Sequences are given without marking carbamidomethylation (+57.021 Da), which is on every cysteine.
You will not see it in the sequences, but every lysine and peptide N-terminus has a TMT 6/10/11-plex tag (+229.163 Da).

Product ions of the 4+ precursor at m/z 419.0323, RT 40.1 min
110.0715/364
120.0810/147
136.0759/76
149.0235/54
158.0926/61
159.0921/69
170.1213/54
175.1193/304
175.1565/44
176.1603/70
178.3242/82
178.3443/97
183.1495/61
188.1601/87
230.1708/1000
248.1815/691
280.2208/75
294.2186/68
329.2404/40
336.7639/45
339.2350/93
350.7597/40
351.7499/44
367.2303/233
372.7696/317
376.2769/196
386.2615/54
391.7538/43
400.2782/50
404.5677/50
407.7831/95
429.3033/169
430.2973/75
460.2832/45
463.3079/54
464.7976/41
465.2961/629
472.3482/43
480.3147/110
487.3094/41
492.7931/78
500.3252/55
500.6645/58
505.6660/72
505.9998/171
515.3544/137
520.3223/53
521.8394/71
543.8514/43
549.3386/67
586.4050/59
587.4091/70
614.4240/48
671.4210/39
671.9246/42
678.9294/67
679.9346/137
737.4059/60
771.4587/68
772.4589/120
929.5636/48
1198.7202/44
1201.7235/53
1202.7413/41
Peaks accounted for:
mz,ion
175.1193,y1
372.7696,y4++
487.3094,y6++
543.8514,y7++
294.2186,b1++
350.7597,b2++
407.7831,b3++
465.2961,b4++
521.8394,b5++
158.0926,y1-NH3
515.3544,y2-NH3
614.4240,y3-NH3
230.1708,whole tag
Proposed peptide: KLNDLVKR 99%
Modifications: only the fixed ones; Elemental formula: C67[13C]12H140N17[15N]3O18; Theoretical neutral mass: 1672.0968 Da; Error: +2.0 ppm; Cleavages seen: 6 of 7; From protein: EH domain-containing protein 2 (EHD2, Q9NZN4); Protein positions: 293-300; Species: Homo sapiens; Observed mass: 1672.100 Da

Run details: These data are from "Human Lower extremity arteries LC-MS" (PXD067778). The biological source of the sample is Homo sapiens. The sample: material: lower extremity artery. Digest: trypsin. Fragment spectra were generated by HCD and measured on TripleTOF 5600.